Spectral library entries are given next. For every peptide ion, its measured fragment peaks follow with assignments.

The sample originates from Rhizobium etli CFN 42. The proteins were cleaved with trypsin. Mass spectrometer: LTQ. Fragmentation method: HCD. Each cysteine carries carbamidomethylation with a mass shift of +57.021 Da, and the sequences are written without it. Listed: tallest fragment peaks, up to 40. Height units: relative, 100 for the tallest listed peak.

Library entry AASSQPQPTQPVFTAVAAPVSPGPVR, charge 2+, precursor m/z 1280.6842
178.260 (30)
178.270 (12)
226.120 (31) "internal-QP"
230.115 (8) "b3"
299.136 (7) "b4-H2O"
303.131 (6) "internal-SSQ"
309.157 (14) "internal-QPT-H2O"
327.168 (20) "internal-QPT"
334.174 (7)
368.194 (5)
409.186 (6)
424.220 (8) "internal-PQPT"
427.196 (10) "b5-H2O"
441.248 (7)
445.206 (18) "b5"
523.289 (5) "internal-PTQPV"
525.318 (18) "y5"
534.270 (8)
552.280 (18) "internal-PQPTQ"
612.349 (13) "y6"
652.304 (7) "b7-H2O"
670.312 (13) "b7"
808.471 (78) "y8"
879.509 (28) "y9"
946.029 (8) "y19++"
946.530 (14) "y19++ isotope"
950.546 (37) "y10"
978.471 (5) "b10-H2O"
996.476 (9) "b10"
1049.617 (17) "y11"
1050.073 (6) "y21-NH3++"
1058.586 (13) "y21++"
1059.087 (25) "y21++ isotope"
1120.653 (18) "y12"
1221.701 (24) "y13"
1368.770 (24) "y14"
1564.890 (100) "y16"
1692.953 (9) "y17"
1891.052 (28) "y19"
1892.053 (35) "y19 isotope"
Confidence in the match: secure, 99%

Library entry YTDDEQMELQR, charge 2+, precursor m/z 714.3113
129.111 (10)
130.087 (8)
136.077 (48) "immonium Y"
175.108 (13)
175.120 (28) "y1"
178.263 (78)
186.088 (7)
192.103 (34)
195.078 (13)
203.104 (13)
237.125 (53) "a2"
254.115 (7)
258.110 (12) "internal-EQ"
265.120 (24) "b2"
272.126 (13)
285.157 (7)
303.179 (15) "y2"
332.110 (11) "internal-TDD"
359.205 (7)
416.264 (19) "y3"
545.306 (23) "y4"
632.781 (16) "y10++"
659.349 (8)
676.348 (34) "y5"
748.920 (66)
796.411 (9)
804.408 (28) "y6"
813.442 (22)
868.961 (6)
877.469 (7)
877.964 (26)
933.450 (35) "y7"
943.517 (11)
970.503 (50)
986.593 (6)
1031.463 (7)
1048.479 (16) "y8"
1146.483 (8) "y9-NH3"
1163.505 (100) "y9"
1264.548 (14) "y10"
Confidence in the match: secure, 99%

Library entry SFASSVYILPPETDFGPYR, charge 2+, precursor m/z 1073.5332
129.111 (2)
130.947 (2)
130.954 (2)
175.120 (2) "y1"
178.263 (6)
207.114 (2) "a2"
235.109 (3) "b2"
256.130 (2)
288.135 (2) "b3-H2O"
306.146 (4) "b3"
350.173 (1) "internal-SVY"
375.168 (2) "b4-H2O"
393.179 (2) "b4"
419.195 (1)
426.179 (2)
444.190 (3)
445.246 (2)
462.201 (2) "b5-H2O"
474.237 (3)
492.258 (2) "y4"
543.259 (6)
561.269 (6) "b6-H2O"
579.279 (2) "b6"
589.781 (2) "y10++"
639.328 (14) "y5"
706.323 (2)
724.334 (5) "b7-H2O"
742.344 (2) "b7"
819.408 (2)
837.417 (3) "b8-H2O"
855.410 (4)
1081.500 (4) "y9"
1118.519 (1)
1160.543 (4) "y10-H2O"
1161.534 (5) "y10-NH3"
1178.553 (100) "y10"
1274.623 (1)
1291.638 (23)
1404.724 (9) "y12"
1567.786 (11) "y13"
Confidence in the match: secure, 99%

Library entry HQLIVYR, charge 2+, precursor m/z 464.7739
110.072 (95) "immonium H"
129.111 (3)
136.077 (6) "immonium Y"
138.067 (4)
155.094 (30)
158.093 (5) "y1-NH3"
175.120 (27) "y1"
178.262 (7)
214.156 (2) "internal-QL-CO"
221.104 (8)
227.177 (3) "internal-LI"
242.151 (3) "internal-QL"
248.116 (7) "b2-H2O"
249.100 (30) "b2-NH3"
266.126 (36) "b2"
267.110 (5)
274.189 (5)
321.157 (12) "y2-NH3"
338.184 (8) "y2"
344.173 (4)
355.236 (4) "internal-QLI"
361.200 (9) "b3-H2O"
379.211 (7) "b3"
380.193 (4)
387.239 (7)
420.227 (5) "y3-NH3"
437.253 (13) "y3"
447.256 (38)
455.250 (10)
455.776 (3)
492.296 (4) "b4"
550.338 (27) "y4"
556.327 (2)
591.364 (4) "b5"
663.422 (100) "y5"
678.408 (3)
679.412 (6)
773.470 (7)
774.457 (11) "y6-NH3"
791.481 (99) "y6"
Confidence in the match: secure, 99%